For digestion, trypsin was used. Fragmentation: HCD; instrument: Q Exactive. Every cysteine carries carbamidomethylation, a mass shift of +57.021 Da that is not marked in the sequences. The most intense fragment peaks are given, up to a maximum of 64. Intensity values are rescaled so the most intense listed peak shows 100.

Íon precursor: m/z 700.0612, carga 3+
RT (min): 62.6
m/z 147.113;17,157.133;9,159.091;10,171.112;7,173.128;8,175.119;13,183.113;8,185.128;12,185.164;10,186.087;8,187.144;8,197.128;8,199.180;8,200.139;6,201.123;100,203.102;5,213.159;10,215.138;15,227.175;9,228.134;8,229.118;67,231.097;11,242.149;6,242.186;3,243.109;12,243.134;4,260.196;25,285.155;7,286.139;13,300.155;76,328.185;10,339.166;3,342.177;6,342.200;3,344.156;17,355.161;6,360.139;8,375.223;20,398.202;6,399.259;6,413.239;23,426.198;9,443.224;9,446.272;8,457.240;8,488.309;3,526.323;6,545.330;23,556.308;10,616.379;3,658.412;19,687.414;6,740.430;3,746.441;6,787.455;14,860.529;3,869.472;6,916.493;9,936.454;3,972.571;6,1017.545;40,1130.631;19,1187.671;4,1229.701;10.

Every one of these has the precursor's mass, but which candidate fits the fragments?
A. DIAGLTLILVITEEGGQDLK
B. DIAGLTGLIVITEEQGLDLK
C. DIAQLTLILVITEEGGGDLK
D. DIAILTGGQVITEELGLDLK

DIAILTGGQVITEELGLDLK, labeled D. The matched b and y ions number 5 for A, 7 for B, 5 for C and 16 for D.

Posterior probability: 0.99
Ions assigned: {"147.11": "y_1+", "157.13": "internal IA-CO", "171.11": "internal LG", "185.13": "internal IA", "185.16": "internal VI-CO", "186.09": "internal GQ", "187.14": "internal LT-CO", "197.13": "internal LT-H2O", "199.18": "internal IL-CO", "200.14": "internal QV-CO", "201.12": "a_2+", "203.10": "internal TE-CO", "213.16": "internal VI", "215.14": "internal LT", "227.18": "internal IL", "228.13": "internal QV", "229.12": "b_2+", "231.10": "internal TE", "242.19": "y_2-H2O+", "243.11": "internal GGQ", "243.13": "internal EL", "260.20": "y_2+", "285.16": "internal GQV", "286.14": "internal GLD", "300.16": "b_3+", "342.18": "internal GGQV", "342.20": "internal LDL", "344.16": "internal TGGQ", "360.14": "internal TEE", "375.22": "y_3+", "399.26": "internal AILT", "413.24": "b_4+", "488.31": "y_4+", "526.32": "b_5+", "545.33": "y_5+", "658.41": "y_6+", "787.46": "y_7+", "869.47": "b_9+", "916.49": "y_8+", "1017.55": "y_9+", "1130.63": "y_10+", "1229.70": "y_11+"}